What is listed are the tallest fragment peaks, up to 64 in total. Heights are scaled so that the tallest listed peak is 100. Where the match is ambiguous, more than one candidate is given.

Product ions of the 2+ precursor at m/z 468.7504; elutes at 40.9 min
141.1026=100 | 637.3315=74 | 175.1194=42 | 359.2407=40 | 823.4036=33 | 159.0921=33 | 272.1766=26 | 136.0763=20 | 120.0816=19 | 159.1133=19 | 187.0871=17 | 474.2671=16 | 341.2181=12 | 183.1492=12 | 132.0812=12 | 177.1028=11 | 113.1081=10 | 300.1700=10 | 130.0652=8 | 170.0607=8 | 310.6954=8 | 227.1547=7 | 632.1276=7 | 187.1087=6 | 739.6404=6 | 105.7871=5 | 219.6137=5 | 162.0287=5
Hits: {"IWYDALR": 0.99}
Modifications: none
Chemical formula: C45H65N11O11
Monoisotopic mass: 935.4865 Da
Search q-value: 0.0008
Measured neutral mass: 935.486 Da
Order taken from the database: A5-L6
Peak annotations: y1 at 175.1194; y3 at 359.2407; y4 at 474.2671; y5 at 637.3315; y6 at 823.4036; b2 at 300.1700; a2 at 272.1766; imm Y at 136.0763; imm W at 159.0921

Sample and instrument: Protein cleavage by trypsin. Instrument: Q Exactive HF, HCD.